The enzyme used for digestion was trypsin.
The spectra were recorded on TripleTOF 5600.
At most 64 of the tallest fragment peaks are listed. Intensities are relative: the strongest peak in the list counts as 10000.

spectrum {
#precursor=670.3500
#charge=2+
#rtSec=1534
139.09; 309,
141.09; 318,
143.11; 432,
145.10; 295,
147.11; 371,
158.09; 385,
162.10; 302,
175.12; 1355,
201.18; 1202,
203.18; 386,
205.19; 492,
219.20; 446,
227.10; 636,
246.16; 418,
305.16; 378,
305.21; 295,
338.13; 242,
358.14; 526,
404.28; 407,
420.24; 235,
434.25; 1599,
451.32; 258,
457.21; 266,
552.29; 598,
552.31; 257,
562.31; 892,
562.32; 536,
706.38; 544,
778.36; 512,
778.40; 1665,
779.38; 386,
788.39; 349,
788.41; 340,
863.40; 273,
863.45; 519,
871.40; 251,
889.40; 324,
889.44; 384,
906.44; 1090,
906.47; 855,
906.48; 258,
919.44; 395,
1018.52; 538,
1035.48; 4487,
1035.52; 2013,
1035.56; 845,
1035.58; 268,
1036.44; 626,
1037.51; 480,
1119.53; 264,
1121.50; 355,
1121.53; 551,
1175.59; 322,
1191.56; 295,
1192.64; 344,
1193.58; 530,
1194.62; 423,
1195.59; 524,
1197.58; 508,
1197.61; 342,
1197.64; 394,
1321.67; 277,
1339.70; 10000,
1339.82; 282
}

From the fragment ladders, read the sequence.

Precursor: m/z 670.3500; charge: 2+; neutral mass: 1338.685 Da.

y series, reading in from the C-terminus, initial value water plus a proton (19.018):
y1 175.12: +156.10 = R
y? 552.29: +377.17 = unidentified residues
y? 778.40: +226.11 = a gap consistent with E + P
y? 906.44: +128.04 = Q
From the last y ion up to MH+: 433.25 = E with the terminal +304.21

In the b series, reading runs from the N-terminus and begins at a proton (1.007):
b1 434.25: +433.24 = E with the terminal +304.21
b2 562.31: +128.06 = Q
b4 788.41: +226.10 = a gap consistent with E + P
b5 919.44: +131.03 = M
b6 1018.52: +99.08 = V
Last b ion to whole peptide (MH+, less water): 303.16 = a gap consistent with F + R

Between the cleavages of b 1018.52 and y 175.12, by the precursor mass: 147.06 = F

That gives [iTRAQ8plex]-EQ(226.10 Da)MVFR; these steps do not settle the rest.

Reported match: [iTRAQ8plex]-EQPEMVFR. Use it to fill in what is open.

PE accounts for the 226.10 gap (calc. 226.095).
The peptide's calculated mass is 1338.691 Da.

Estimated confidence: secure
Fragment matches: y1-NH3 158.09, y1 175.12, y2-NH3 305.16, internal PEM 358.14, b1 434.25, y4 552.29, b2 562.31, y6 778.40, b4 788.41, y7-NH3 889.44, y7 906.44, b5 919.44, b6 1018.52